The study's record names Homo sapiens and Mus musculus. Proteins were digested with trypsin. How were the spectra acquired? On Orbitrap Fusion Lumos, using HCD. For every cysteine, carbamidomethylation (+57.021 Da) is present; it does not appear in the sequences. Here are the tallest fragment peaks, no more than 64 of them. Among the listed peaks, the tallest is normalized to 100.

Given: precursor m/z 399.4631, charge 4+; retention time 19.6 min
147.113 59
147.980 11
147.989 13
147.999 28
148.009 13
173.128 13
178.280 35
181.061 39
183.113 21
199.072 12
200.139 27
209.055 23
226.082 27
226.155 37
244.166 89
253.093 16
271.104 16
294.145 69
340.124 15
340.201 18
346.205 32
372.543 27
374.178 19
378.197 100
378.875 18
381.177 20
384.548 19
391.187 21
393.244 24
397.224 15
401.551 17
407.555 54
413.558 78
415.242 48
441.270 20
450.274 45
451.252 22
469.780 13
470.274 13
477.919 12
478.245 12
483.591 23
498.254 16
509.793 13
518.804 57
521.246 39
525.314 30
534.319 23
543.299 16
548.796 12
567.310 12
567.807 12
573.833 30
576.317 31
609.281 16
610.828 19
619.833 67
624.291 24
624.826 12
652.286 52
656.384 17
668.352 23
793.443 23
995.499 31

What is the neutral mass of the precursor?
1593.823 Da; that is (m/z − 1.00728) times 4.

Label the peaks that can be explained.
147.113 -> y1+ +K, 244.166 -> y2+ +P, 450.274 -> y8++, 518.804 -> y9++ +H, 346.205 -> y9+++, 576.317 -> y10++ +D, 384.548 -> y10+++, 619.833 -> y11++ +S, 413.558 -> y11+++, 451.252 -> y12+++ +L, 226.155 -> y2-H2O+, 441.270 -> y8-H2O++, 509.793 -> y9-H2O++, 567.310 -> y10-H2O++, 567.807 -> y10-NH3++, 610.828 -> y11-H2O++, 226.082 -> b2-H2O+, 340.124 -> internal-SDH

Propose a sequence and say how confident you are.
ENLSDHLRNGSKPK
Certainty: 99%

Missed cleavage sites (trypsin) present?
1 skipped, after R8.

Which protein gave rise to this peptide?
NK-tumor recognition protein (NKTR, P30414, Homo sapiens), residues 863 to 876.